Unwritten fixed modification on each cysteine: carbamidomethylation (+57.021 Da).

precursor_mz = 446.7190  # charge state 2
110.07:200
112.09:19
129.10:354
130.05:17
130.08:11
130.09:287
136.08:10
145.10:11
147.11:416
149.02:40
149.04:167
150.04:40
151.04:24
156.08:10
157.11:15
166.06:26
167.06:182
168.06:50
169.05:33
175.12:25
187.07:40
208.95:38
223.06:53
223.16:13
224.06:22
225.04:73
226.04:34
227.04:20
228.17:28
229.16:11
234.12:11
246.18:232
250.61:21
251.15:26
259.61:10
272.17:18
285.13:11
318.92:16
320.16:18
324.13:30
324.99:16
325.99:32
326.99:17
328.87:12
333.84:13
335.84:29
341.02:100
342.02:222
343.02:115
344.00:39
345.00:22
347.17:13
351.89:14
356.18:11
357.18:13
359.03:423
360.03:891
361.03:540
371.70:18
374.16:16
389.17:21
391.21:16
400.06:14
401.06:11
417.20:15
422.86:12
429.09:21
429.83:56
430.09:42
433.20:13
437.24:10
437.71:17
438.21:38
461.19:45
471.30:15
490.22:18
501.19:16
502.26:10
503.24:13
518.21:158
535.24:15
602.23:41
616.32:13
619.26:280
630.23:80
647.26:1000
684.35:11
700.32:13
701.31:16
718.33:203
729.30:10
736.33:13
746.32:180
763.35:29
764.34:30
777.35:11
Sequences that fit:
1. RGCSGEVK, probability 99%
Modifications: only the fixed ones | Molecular formula: C34H61N13O13S | Theoretical neutral mass: 891.4233 Da | Error: +0.2 ppm | Explained intensity: 45% | Bond coverage: 6 of 7 | Precursor neutral mass: 891.423 Da
Peak labels:
147.11  y_1
246.18  y_2
736.33  y_7
374.16  b_3
461.19  b_4
518.21  b_5
259.61  b_5++
647.26  b_6
324.13  b_6++
746.32  b_7
129.10  y_1-H2O
130.09  y_1-NH3
228.17  y_2-H2O
229.16  y_2-NH3
501.19  b_5-NH3
250.61  b_5-H2O++
630.23  b_6-NH3
729.30  b_7-NH3
433.20  a_4
490.22  a_5
619.26  a_6
718.33  a_7
437.71  precursor-H2O++
438.21  precursor-NH3++
112.09  imm R-NH3

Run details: The digest was prepared with trypsin. The fragmentation method was HCD, and the measurements were made on Orbitrap Exploris 480.